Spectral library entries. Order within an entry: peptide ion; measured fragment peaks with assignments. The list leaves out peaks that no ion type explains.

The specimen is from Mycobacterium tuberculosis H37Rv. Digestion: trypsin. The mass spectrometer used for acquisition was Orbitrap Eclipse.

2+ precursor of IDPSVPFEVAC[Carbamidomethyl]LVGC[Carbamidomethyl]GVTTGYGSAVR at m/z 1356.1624
productMz: 167.081, rel: 231, assignment: int(PS-H2O)
productMz: 175.119, rel: 113, assignment: y1
productMz: 185.092, rel: 133, assignment: int(PS)
productMz: 217.135, rel: 86, assignment: int(PF-CO)
productMz: 229.118, rel: 96, assignment: b2
productMz: 245.129, rel: 142, assignment: int(PF)
productMz: 266.150, rel: 428, assignment: int(PSV-H2O)
productMz: 282.108, rel: 138, assignment: int(DPS-H2O)
productMz: 284.163, rel: 88, assignment: int(PSV)
productMz: 300.119, rel: 68, assignment: int(DPS)
productMz: 374.172, rel: 410, assignment: int(PFE)
productMz: 395.194, rel: 325, assignment: b4-H2O
productMz: 413.202, rel: 100, assignment: b4
productMz: 473.241, rel: 462, assignment: int(VPFE)
productMz: 489.280, rel: 162, assignment: y5
productMz: 494.261, rel: 275, assignment: b5-H2O
productMz: 512.274, rel: 177, assignment: b5
productMz: 544.281, rel: 130, assignment: int(PFEVA)
productMz: 704.310, rel: 117, assignment: int(PFEVAC[Carbamidomethyl])
productMz: 709.364, rel: 165, assignment: y7
productMz: 810.415, rel: 127, assignment: y8
productMz: 911.461, rel: 327, assignment: y9
productMz: 966.492, rel: 66, assignment: b9-H2O
productMz: 1010.527, rel: 77, assignment: y10
productMz: 1067.550, rel: 245, assignment: y11
productMz: 1100.533, rel: 124, assignment: y21++
productMz: 1227.585, rel: 183, assignment: y12
productMz: 1284.601, rel: 1000, assignment: y13
productMz: 1383.668, rel: 346, assignment: y14
productMz: 1496.759, rel: 147, assignment: y15
productMz: 1656.799, rel: 90, assignment: y16
Probability: 99%